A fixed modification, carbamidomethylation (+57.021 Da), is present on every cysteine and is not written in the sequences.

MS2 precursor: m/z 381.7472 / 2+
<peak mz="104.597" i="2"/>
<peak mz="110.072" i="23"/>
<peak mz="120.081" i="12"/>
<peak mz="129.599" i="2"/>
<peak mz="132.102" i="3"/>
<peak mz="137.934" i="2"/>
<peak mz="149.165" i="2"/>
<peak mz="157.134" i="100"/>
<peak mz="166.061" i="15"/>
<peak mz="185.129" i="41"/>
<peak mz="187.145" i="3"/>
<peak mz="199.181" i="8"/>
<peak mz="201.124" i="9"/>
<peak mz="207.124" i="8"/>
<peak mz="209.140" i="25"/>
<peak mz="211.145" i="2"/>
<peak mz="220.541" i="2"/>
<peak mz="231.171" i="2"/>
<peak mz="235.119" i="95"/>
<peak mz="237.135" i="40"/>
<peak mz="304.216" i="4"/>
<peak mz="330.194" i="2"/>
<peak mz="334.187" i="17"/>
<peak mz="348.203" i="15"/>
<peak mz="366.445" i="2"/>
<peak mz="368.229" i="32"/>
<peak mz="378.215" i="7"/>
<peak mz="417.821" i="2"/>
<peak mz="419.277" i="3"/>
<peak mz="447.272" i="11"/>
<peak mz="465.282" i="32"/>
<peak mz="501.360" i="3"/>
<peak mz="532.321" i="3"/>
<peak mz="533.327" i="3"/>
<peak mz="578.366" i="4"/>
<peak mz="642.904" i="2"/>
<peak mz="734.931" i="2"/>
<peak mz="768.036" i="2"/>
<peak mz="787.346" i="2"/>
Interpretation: ALLPHVL (very strong, 98%)
Monoisotopic mass: 761.4800 Da; Matched intensity: 83%; Bonds covered: 5 of 6; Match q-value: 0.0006; Observed mass: 761.480 Da; Cleavage: one end was not made by the enzyme
What each peak is: 157.134 = a2, 235.119 = int. PH, 185.129 = b2, 237.135 = int. HV, 465.282 = y4, 368.229 = y3, 209.140 = int. HV-CO, 110.072 = immonium H, 334.187 = int. PHV, 348.203 = int. LPH, 447.272 = y4-H2O, 207.124 = int. PH-CO, 578.366 = y5, 132.102 = y1, 532.321 = b5, 231.171 = y2, 211.145 = int. LP

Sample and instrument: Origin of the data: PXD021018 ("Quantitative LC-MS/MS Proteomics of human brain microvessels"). The sample analysed here came from Homo sapiens. Conditions of this sample: material: brain microvessels; extract: tryptic peptides (FASP). The protein sample was treated with trypsin for digestion. The mass spectrometer used was Q Exactive HF, with HCD as the fragmentation method.